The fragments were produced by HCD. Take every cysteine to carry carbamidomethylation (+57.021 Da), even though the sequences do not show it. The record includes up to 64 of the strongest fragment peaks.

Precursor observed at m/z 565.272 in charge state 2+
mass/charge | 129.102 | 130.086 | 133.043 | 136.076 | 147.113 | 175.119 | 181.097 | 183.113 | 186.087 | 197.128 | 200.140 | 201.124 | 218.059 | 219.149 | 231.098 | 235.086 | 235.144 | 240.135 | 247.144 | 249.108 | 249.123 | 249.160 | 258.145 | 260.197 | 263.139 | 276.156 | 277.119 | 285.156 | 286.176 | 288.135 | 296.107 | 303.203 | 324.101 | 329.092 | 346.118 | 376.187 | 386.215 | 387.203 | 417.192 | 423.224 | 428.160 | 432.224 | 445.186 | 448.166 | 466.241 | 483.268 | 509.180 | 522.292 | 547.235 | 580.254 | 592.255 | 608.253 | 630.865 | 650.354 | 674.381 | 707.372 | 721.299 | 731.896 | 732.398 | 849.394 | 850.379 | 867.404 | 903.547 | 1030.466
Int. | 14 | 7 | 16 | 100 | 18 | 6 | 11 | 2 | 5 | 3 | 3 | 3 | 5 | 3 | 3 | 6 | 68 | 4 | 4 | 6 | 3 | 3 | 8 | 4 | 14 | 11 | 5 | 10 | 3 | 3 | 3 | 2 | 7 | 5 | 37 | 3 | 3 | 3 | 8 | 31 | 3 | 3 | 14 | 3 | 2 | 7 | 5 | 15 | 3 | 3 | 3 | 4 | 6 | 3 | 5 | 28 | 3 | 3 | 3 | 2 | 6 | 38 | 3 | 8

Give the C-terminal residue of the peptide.
Lysine [K].

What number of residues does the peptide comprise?
Number of residues: 9.

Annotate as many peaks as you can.
147.11: y(1) +K
276.16: y(2) +E
423.22: y(3) +F
522.29: y(4) +V
650.35: y(5) +Q
707.37: y(6) +G
867.40: y(7) +C
1030.47: y(8) +Y
263.14: b(2) +VY
608.25: b(5) +CGQ
129.10: y(1)-H2O
130.09: y(1)-NH3
258.15: y(2)-H2O
849.39: y(7)-H2O
850.38: y(7)-NH3
235.14: a(2)
580.25: a(5)
186.09: GQ internal
218.06: CG internal
219.15: VF-CO internal
247.14: VF internal
249.12: FE-CO internal
277.12: FE internal
285.16: GQV internal
296.11: YC-CO internal
324.10: YC internal
346.12: CGQ internal
376.19: VFE internal
432.22: GQVF internal
445.19: CGQV internal
509.18: YCGQ internal
133.04: imm. C(cam)
136.08: imm. Y

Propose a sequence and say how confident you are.
1. VYCGQVFEK (confidence 0.99)

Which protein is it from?
Large ribosomal subunit protein eL20 (RPL18A, Q02543), residues 62 to 70.